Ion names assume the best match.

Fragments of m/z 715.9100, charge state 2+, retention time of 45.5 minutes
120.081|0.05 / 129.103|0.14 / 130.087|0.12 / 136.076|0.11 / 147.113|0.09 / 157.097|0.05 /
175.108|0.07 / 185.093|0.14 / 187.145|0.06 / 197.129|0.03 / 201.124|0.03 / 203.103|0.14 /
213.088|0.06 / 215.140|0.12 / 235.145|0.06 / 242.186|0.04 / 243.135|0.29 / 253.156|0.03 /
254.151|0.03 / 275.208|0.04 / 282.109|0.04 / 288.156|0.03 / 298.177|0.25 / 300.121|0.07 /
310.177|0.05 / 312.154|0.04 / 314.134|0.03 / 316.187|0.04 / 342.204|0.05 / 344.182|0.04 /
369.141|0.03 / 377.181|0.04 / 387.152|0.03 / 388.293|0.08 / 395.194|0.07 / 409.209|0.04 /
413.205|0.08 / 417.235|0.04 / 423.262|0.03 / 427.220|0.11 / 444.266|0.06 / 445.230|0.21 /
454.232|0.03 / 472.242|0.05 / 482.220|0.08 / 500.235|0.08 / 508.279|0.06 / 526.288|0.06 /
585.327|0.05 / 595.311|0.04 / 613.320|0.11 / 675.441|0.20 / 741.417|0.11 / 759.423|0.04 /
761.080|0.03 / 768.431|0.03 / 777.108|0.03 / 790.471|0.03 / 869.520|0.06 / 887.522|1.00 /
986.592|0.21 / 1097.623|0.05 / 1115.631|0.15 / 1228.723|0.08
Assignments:
147.113 y1
275.208 y2
388.293 y3
675.441 y6
790.471 y7
887.522 y8
444.266 y8^2+
986.592 y9
1115.631 y10
1228.723 y11
203.103 b2
316.187 b3
445.230 b4
129.103 y1-H2O
130.087 y1-NH3
869.520 y8-H2O
1097.623 y10-H2O
185.093 b2-H2O
298.177 b3-H2O
427.220 b4-H2O
526.288 b5-H2O
175.108 a2
417.235 a4
187.145 int TI-CO
197.129 int VP
201.124 int SI
213.088 int PD
215.140 int TI
242.186 int LK
243.135 int IE
282.109 int PDS-H2O
288.156 int SSI
300.121 int PDS
312.154 int VPD
342.204 int IEV
344.182 int TIE
387.152 int PDSS
500.235 int PDSSI
613.320 int PDSSIL
Call: TTIEVPDSSILKK - near certain, 99%
Modifications: none
Elemental formula: C63H111N15O22
Monoisotopic mass: 1429.8028 Da
Mass error: +1.8 ppm
Source protein: DENN domain-containing protein 10 (DENND10, Q8TCE6)
Position in protein: 72-84
Taxon: Homo sapiens
Neutral mass: 1429.805 Da
Order taken from the database: S8-I10

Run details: The sample was taken from Homo sapiens. Precursors were fragmented using HCD.